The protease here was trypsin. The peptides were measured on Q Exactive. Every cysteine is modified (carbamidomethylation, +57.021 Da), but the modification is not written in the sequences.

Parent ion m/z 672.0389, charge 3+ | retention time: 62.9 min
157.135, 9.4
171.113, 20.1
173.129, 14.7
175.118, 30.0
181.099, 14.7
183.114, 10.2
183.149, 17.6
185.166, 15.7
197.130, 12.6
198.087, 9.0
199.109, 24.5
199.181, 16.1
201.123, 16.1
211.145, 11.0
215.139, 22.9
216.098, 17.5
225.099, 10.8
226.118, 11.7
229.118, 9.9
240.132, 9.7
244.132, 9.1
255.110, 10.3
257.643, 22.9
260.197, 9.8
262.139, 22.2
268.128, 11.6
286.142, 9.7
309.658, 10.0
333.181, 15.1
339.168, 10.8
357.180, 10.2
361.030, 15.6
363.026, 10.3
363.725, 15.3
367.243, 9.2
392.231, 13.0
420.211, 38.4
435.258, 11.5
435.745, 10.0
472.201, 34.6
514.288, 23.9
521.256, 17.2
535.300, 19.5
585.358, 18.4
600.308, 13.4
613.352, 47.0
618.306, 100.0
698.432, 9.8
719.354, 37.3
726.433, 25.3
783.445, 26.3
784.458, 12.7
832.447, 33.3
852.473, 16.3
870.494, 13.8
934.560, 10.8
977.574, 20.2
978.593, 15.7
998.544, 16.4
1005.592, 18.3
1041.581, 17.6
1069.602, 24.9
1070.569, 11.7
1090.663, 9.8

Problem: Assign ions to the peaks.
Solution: {"262.14": "y2+ +DK", "333.18": "y3+ +A", "420.21": "y4+ +S", "521.26": "y5+ +T", "618.31": "y6+ +P", "309.66": "y6++", "719.35": "y7+ +T", "832.45": "y8+ +L", "367.24": "b3+ +RPL", "514.29": "b4+ +M[+15.9949]", "257.64": "b4++", "613.35": "b5+ +V", "726.43": "b6+ +L", "363.73": "b6++", "783.45": "b7+ +G", "392.23": "b7++", "870.49": "b8+ +S", "435.75": "b8++", "998.54": "b9+ +Q", "1069.60": "b10+ +A", "535.30": "b10++", "244.13": "y2-H2O+", "600.31": "y6-H2O+", "175.12": "b3-H2O++", "852.47": "b8-H2O+", "585.36": "a5+", "1041.58": "a10+", "171.11": "internal-LG", "181.10": "internal-TP-H2O", "183.15": "internal-PL-CO", "197.13": "internal-LT-H2O", "198.09": "internal-SQ-H2O", "199.11": "internal-TP", "211.15": "internal-PL", "215.14": "internal-LT", "216.10": "internal-SQ", "268.13": "internal-PTS-H2O", "286.14": "internal-PTS", "472.20": "internal-PTSAD"}

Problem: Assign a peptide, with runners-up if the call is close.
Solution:
* RPLM[+15.9949]VLGSQALLTPTSADK, probability 99%